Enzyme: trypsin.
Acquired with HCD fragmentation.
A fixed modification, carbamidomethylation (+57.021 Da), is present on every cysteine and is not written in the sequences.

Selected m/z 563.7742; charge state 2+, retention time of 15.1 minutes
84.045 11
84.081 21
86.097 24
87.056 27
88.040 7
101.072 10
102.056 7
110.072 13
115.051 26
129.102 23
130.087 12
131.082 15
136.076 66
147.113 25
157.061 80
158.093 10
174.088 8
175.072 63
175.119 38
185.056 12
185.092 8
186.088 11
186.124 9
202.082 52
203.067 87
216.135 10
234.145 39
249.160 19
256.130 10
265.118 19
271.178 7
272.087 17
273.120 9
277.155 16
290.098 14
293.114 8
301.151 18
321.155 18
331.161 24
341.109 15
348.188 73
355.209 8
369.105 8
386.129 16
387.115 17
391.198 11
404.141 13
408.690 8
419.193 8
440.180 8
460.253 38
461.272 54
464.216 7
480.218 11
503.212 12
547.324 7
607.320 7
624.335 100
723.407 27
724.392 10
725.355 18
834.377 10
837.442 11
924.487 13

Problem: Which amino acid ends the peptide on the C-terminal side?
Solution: Lysine, written K.

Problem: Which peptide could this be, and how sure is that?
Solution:
#1 SDSNVYINSK: 0.99

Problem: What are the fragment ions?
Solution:
84.081 immonium K-NH3
86.097 immonium L/I
87.056 immonium N
88.040 immonium D
129.102 y(1)-H2O+
130.087 y(1)-NH3+
136.076 immonium Y
147.113 y(1)+
174.088 int SN-CO
175.072 a(2)+
185.056 b(2)-H2O+
202.082 int SN
203.067 b(2)+
216.135 y(2)-H2O+
234.145 y(2)+
249.160 int YI-CO
272.087 b(3)-H2O+
277.155 int YI
290.098 b(3)+
301.151 int SNV
331.161 y(3)-NH3+
348.188 y(3)+
386.129 b(4)-H2O+
387.115 b(4)-NH3+
391.198 int YIN
404.141 b(4)+
461.272 y(4)+
464.216 int SNVY
503.212 b(5)+
624.335 y(5)+
723.407 y(6)+
837.442 y(7)+
924.487 y(8)+

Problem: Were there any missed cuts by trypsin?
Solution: Zero.

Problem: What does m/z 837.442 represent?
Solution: The m/z 837.442 peak is y(7)+, meaning the last 7 residues (NVYINSK), charge 1+.

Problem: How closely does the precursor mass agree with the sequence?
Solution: The error is +3.2 ppm relative to the theoretical m/z of 563.7724.

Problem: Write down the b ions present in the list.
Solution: b2, b3, b4 and b5.